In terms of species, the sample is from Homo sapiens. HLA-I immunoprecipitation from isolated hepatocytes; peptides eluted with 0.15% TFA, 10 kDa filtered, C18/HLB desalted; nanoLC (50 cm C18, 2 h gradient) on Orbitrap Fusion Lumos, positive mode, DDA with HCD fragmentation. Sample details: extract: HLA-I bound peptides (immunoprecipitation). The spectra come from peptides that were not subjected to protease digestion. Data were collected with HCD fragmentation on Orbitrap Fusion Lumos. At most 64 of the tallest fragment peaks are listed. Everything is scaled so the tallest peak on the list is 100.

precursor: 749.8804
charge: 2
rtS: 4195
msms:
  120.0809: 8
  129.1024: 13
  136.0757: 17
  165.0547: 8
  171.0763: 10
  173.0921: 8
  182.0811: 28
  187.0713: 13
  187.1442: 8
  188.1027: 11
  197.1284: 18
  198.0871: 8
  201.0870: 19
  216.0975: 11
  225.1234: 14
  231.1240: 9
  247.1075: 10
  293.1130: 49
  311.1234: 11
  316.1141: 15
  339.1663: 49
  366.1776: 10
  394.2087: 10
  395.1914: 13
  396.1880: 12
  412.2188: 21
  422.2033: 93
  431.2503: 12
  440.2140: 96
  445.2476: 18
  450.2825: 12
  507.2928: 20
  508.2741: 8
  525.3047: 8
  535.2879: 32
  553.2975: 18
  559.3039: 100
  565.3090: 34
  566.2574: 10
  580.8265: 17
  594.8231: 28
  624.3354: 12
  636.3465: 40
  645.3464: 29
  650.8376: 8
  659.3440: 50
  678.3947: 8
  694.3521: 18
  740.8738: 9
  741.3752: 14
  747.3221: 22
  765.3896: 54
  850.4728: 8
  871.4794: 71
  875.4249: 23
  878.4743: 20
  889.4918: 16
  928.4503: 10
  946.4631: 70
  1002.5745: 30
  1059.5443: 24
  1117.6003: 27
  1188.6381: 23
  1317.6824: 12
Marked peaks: 136.0757 (immonium Y) | 173.0921 (AE-CO internal) | 182.0811 (y(1)) | 187.0713 (DA internal) | 188.1027 (NT-CO internal) | 197.1284 (a(2)) | 198.0871 (NT-H2O internal) | 201.0870 (AE internal) | 216.0975 (NT internal) | 225.1234 (b(2)) | 293.1130 (y(2)-H2O) | 311.1234 (y(2)) | 316.1141 (DAE internal) | 339.1663 (b(3)) | 366.1776 (HID internal) | 412.2188 (a(4)) | 422.2033 (b(4)-H2O) | 440.2140 (b(4)) | 445.2476 (b(8)^2) | 450.2825 (IAKH internal) | 525.3047 (a(5)) | 535.2879 (b(5)-H2O) | 553.2975 (b(5)) | 559.3039 (b(10)^2) | 594.8231 (b(11)^2) | 624.3354 (b(6)) | 659.3440 (b(12)^2) | 740.8738 (precursor-H2O^2) | 741.3752 (precursor-H2O^2 M+1) | 871.4794 (b(8)-H2O) | 875.4249 (y(7)) | 889.4918 (b(8)) | 928.4503 (y(8)-H2O) | 946.4631 (y(8)) | 1002.5745 (b(9)) | 1059.5443 (y(9)) | 1117.6003 (b(10)) | 1188.6381 (b(11)) | 1317.6824 (b(12))
Best match: (-17.03)-QLNTIAKHIDAEY (confidence 99%)
PTMs: cyclisation to pyroglutamate on the N-terminus
Precursor error: -0.1 ppm
Explained intensity: 73%
Precursor neutral mass: 1497.746 Da
Residues whose order the peaks leave open: Q1-L2, K7-H8